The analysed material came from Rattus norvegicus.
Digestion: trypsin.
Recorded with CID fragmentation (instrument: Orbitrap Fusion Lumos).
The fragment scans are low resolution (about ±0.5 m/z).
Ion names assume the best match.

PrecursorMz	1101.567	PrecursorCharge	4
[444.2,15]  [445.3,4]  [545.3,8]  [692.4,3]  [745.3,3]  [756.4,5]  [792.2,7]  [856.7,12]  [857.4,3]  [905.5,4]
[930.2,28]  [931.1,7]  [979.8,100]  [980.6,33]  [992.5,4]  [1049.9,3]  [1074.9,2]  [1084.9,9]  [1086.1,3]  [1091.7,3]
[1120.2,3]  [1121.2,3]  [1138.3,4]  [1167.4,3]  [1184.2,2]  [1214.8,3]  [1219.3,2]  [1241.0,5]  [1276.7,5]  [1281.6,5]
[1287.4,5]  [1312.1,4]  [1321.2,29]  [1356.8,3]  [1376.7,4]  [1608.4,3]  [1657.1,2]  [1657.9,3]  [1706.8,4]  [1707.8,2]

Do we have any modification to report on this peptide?
Yes. Reportable: a TMT 6/10/11-plex tag on the N-terminus and carbamidomethylation on C31.

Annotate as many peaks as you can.
444.2 → y(4)
545.3 → y(5)
745.3 → y(7)
905.5 → y(8)
992.5 → y(9)
1091.7 → y(10)
692.4 → b(10)++
756.4 → b(11)++
856.7 → b(13)++
930.2 → b(14)++
979.8 → b(15)++
1084.9 → b(17)++
1120.2 → b(18)++
1184.2 → b(19)++
1657.1 → b(28)++
1214.8 → y(23)-H2O++
445.3 → y(4) isotope

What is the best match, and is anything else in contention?
- (tmt)-QPRPQEAAEFQAEFVPIAQLAAESDFIVVSC(cam)SLTPATR (0.99)